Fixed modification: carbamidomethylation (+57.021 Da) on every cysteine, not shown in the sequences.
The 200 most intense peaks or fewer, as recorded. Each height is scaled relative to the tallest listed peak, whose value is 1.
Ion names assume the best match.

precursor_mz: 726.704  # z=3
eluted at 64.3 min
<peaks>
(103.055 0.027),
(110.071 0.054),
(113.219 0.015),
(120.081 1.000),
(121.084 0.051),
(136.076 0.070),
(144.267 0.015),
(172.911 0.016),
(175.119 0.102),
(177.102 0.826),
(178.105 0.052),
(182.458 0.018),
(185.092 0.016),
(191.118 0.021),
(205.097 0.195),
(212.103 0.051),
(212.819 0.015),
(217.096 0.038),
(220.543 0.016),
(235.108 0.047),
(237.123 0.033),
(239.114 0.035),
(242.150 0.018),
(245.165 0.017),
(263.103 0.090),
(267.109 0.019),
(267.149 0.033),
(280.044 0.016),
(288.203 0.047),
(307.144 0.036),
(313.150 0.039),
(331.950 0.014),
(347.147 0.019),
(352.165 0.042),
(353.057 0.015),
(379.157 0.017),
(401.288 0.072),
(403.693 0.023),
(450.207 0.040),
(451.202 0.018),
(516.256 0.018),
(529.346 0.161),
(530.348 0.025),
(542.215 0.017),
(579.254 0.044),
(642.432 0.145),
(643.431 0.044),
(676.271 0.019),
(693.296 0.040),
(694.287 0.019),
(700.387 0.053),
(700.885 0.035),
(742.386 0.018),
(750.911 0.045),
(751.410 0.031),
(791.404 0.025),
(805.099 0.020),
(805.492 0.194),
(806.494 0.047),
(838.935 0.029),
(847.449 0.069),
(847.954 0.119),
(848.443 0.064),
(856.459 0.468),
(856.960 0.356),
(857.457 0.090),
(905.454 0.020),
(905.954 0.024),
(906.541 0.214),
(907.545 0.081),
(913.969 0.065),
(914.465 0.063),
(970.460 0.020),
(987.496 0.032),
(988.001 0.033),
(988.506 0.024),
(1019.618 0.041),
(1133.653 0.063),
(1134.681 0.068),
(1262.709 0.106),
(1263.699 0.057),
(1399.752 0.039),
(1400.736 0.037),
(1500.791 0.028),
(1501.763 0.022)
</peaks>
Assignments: y1+ +R (175.12) | y2+ +L (288.20) | y3+ +L (401.29) | y4+ +Q (529.35) | y5+ +L (642.43) | y6+ +Y (805.49) | y7+ +T (906.54) | y8+ +L (1019.62) | y10+ +EN (1262.71) | y11+ +H (1399.75) | y11++ (700.39) | y12++ +T (750.91) | y14++ +PN (856.46) | y15++ +D (913.97) | y16++ +F (987.50) | b2+ +GF (205.10) | b3+ +F (352.17) | y14-H2O++ (847.45) | y14-NH3++ (847.95) | y15-NH3++ (905.45) | a2+ (177.10) | internal PN (212.10) | internal FD-CO (235.11) | internal TH (239.11) | internal LQ (242.15) | internal FD (263.10) | internal HE (267.11) | internal PNT (313.15) | internal PNTH (450.21) | internal PNTHE (579.25) | internal PNTHEN (693.30) | immonium H (110.07) | immonium F (120.08) | immonium Y (136.08) | immonium F 13C (121.08) | a2+ 13C (178.11) | y4+ 13C (530.35) | y5+ 13C (643.43) | y11++ 13C (700.89) | y12++ 13C (751.41) | y6+ 13C (806.49) | y14++ 13C (856.96) | y14++ 13C2 (857.46) | y15-NH3++ 13C (905.95) | y7+ 13C (907.55) | y15++ 13C (914.47) | y16++ 13C (988.00) | y16++ 13C2 (988.51)
Call: GFFDPNTHENLTYLQLLR
Assignment confidence: 99%
Other candidates: none close
Modified residues: none
Elemental formula: C100H148N26O29
Monoisotopic mass: 2177.0906 Da
Intensity explained: 85%
Cleavages seen: 14 of 17
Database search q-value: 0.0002
Source protein: Epiplakin (Eppk1, Q8R0W0)
Order taken from the database: G1-F2, P5-N6, E9-N10

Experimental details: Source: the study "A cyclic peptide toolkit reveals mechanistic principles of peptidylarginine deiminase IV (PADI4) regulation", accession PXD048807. The sample is from Mus musculus. Experimental condition: strain: E14 mouse embryonic stem cells; material: cell lysate; genotype: stable expression of human PADI4; extract: cyclic peptide pull-down. Enzymatic digestion was performed using trypsin. Acquisition: HCD on Q Exactive.